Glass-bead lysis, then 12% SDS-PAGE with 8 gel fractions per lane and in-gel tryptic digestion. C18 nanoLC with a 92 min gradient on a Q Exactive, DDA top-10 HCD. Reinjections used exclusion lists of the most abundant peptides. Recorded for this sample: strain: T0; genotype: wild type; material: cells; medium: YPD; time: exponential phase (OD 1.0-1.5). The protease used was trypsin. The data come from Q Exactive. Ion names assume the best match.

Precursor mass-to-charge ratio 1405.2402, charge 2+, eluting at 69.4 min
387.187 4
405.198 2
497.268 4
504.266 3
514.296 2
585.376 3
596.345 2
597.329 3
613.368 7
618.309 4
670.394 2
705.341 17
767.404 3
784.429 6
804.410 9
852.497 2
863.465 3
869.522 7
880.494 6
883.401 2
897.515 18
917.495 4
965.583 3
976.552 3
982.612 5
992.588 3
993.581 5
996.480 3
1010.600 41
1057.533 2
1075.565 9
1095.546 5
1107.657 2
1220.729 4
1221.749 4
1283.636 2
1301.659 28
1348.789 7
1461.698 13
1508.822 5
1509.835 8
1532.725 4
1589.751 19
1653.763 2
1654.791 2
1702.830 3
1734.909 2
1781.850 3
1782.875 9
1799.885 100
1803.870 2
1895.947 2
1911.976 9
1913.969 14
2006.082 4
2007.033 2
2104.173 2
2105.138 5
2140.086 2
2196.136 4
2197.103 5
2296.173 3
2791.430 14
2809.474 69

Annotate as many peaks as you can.
y3 405.198, y4 504.266, y5 618.309, y6 705.341, y7 804.410, y8 917.495, y10 1075.565, y12 1301.659, y13 1461.698, y14 1532.725, y15 1589.751, y16 1702.830, y17 1799.885, y20 2140.086, y21 2197.103, y22 2296.173, b5 514.296, b6 613.368, b7 670.394, b8 784.429, b9 897.515, b10 1010.600, b11 1107.657, b12 1220.729, b14 1348.789, b15 1508.822, b17 1734.909, b20 2006.082, b21 2105.138, y3-H2O 387.187, y12-H2O 1283.636, y17-H2O 1781.850, y17-NH3 1782.875, y18-NH3 1895.947, b5-NH3 497.268, b6-NH3 596.345, b8-NH3 767.404, b9-NH3 880.494, b10-H2O 992.588, b10-NH3 993.581, a6 585.376, a9 869.522, prec 2809.474, b15 13C 1509.835

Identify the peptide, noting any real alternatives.
KASLNVGNILPLGAC(+57.02)PEGTIVSNVEEK, probability 99%

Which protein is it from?
Large ribosomal subunit protein uL2 (RPL2, A0A1D8PF08), residues 93 to 119.

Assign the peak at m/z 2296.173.
It is y22 at m/z 2296.173: the last 22 residues (VGNILPLGACPEGTIVSNVEEK), charge 1+.